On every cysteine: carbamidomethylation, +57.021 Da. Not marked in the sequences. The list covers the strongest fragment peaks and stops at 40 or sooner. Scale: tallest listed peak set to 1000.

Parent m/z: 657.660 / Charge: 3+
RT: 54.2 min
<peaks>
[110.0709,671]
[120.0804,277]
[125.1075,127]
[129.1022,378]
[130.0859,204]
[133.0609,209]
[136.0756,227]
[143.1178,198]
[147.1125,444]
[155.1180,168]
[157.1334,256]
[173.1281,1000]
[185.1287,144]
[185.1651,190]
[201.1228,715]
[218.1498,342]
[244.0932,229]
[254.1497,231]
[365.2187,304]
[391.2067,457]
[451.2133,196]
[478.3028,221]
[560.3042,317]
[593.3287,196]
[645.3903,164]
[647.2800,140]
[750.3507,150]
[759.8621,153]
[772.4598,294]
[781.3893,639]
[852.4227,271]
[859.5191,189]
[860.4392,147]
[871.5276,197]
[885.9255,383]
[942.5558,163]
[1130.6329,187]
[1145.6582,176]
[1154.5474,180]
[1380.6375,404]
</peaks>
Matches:
1. LSPK[+27.9949]HPESNTAGMDIFAK | 85%
Matched intensity: 65%
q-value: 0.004
Protein match: Chloride intracellular channel protein 4 (CLIC4, Q9Y696)
Protein positions: 107-124
Taxon: Homo sapiens
Measured neutral mass: 1969.958 Da
Assigned peaks: immonium H (110.0709); immonium F (120.0804); y1-H2O+ (129.1022); y1-NH3+ (130.0859); y1+ (147.1125); a2+ (173.1281); b2+ (201.1228); y2+ (218.1498); internal-PK[+27.9949] (254.1497); y3+ (365.2187); internal-PK[+27.9949]H (391.2067); y4+ (478.3028); y5+ (593.3287); y14-H2O++ (750.3507); y7+ (781.3893); y8+ (852.4227); y16++ (885.9255); y11+ (1154.5474); y13+ (1380.6375)

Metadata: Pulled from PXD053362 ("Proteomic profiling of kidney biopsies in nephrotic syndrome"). The sample comes from Homo sapiens. Recorded for this sample: material: laser-microdissected kidney biopsy tissue (FFPE); clinical group: idiopathic nephrotic syndrome. Digestion was done with trypsin. Instrument: Orbitrap Exploris 480; fragmentation: HCD.